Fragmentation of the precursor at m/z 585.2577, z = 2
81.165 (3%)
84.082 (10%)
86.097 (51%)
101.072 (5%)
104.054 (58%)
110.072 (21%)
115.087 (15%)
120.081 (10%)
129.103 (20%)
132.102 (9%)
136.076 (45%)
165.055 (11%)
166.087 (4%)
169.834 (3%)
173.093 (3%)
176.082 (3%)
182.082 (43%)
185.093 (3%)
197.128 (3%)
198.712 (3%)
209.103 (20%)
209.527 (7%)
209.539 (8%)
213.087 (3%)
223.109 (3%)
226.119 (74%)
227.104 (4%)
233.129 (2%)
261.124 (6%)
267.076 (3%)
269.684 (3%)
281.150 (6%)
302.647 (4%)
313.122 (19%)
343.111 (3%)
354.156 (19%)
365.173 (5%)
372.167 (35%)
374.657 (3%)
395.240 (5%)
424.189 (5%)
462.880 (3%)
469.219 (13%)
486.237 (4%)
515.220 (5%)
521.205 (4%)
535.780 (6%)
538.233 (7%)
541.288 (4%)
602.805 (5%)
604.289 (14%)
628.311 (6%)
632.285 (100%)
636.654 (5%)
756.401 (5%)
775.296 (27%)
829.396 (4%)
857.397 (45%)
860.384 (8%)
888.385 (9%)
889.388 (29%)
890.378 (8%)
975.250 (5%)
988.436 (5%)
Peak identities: 101.072 = imm Q, 104.054 = imm M, 110.072 = imm H, 136.076 = imm Y, 182.082 = y1, 209.103 = b2, 226.119 = internal PQ, 233.129 = internal YP-CO, 261.124 = internal YP, 313.122 = y2, 354.156 = b3-H2O, 365.173 = b6++, 372.167 = b3, 424.189 = internal YPY, 469.219 = b4, 486.237 = internal PYPQ, 521.205 = y4-NH3, 538.233 = y4, 604.289 = a5, 632.285 = b5, 829.396 = a7, 857.397 = b7, 988.436 = b8
Call: HAYPYPQMY, probability 99%
Mods: none
Molecular formula: C56H72N12O14S
Monoisotopic mass: 1168.5012 Da
Explained intensity: 63%
Bonds covered: 7 of 8
Taxon: Homo sapiens
Measured neutral mass: 1168.501 Da
Residues whose order the peaks leave open: H1-A2

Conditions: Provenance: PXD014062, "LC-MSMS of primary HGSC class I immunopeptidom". Source species: Homo sapiens. The sample: material: ovarian tumor tissue; clinical group: high-grade serous ovarian carcinoma; extract: MHC class I immunoprecipitated peptides (W6/32). Protease: none. Instrument for these spectra: Q Exactive HF.